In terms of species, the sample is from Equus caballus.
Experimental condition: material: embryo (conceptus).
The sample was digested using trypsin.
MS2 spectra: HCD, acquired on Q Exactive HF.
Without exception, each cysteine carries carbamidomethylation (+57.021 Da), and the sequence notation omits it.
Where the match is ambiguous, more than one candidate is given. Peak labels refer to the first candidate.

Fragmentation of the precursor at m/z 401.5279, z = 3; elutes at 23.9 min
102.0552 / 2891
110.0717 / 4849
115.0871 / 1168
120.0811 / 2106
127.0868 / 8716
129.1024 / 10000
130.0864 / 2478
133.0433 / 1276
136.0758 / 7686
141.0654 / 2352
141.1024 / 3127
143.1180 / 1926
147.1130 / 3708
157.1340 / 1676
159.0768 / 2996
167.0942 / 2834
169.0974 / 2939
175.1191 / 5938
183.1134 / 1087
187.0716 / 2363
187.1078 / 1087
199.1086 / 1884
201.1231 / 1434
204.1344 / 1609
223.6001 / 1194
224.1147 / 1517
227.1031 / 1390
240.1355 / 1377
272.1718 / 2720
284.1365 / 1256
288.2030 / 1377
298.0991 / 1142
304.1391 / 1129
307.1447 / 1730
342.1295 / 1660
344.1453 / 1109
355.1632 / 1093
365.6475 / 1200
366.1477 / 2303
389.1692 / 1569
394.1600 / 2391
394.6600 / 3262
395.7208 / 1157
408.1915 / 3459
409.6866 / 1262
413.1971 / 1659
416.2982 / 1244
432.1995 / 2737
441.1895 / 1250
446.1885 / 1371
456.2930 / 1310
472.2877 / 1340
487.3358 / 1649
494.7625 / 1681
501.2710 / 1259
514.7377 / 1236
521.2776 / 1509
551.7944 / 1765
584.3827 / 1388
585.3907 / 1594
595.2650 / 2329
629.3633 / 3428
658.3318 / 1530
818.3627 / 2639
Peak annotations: 147.1130 y1, 307.1447 y2, 408.1915 y3, 521.2776 y4, 658.3318 y5, 818.3627 y6, 409.6866 y6++, 130.0864 y1-NH3, 514.7377 y8-H2O++, 129.1024 a2, 102.0552 imm. E, 110.0717 imm. H, 133.0433 imm. C(cam)
Candidate peptides: {"VGEVCHITCK": 0.99}
PTMs: only the fixed ones
Calculated mass: 1201.5584 Da
Precursor mass error: +2.9 ppm
Bond coverage: 6 of 9
Protein match: peptidylprolyl isomerase (FKBP4, A0A3Q2HX27)
Protein positions: 99-108
Taxon: Equus caballus
Precursor neutral mass: 1201.562 Da